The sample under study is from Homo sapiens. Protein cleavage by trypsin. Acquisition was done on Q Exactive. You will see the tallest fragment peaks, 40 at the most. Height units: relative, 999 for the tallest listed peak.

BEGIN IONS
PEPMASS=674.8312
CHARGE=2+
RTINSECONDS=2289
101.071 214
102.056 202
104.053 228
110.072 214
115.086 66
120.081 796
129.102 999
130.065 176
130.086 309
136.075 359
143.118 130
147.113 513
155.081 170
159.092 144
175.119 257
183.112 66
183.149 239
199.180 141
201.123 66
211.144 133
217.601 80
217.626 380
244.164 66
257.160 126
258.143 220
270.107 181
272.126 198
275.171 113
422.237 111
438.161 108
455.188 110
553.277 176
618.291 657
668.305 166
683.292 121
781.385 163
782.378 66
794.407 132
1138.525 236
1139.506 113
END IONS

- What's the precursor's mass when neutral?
  It comes to 1347.648 Da, via (m/z − 1.00728) × 2.

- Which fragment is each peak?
  147.113 [y1] | 275.171 [y2] | 422.237 [y3] | 553.277 [y4] | 668.305 [y5] | 781.385 [y6] | 1138.525 [y10] | 618.291 [y11++] | 211.144 [b2] | 129.102 [y1-H2O] | 130.086 [y1-NH3] | 257.160 [y2-H2O] | 258.143 [y2-NH3] | 183.149 [a2] | 155.081 [int PG] | 270.107 [int PGD] | 455.188 [int PGDNA] | 101.071 [imm. Q] | 104.053 [imm. M] | 120.081 [imm. F]

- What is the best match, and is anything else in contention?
  * LPGDNALDMFQK, 99%

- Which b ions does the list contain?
  b2.

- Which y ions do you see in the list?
  y1, y2, y3, y4, y5, y6, y10 and y11.

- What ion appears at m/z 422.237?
  Ion: y3. m/z: 422.237. Corresponds to the last 3 residues (FQK), charge 1+.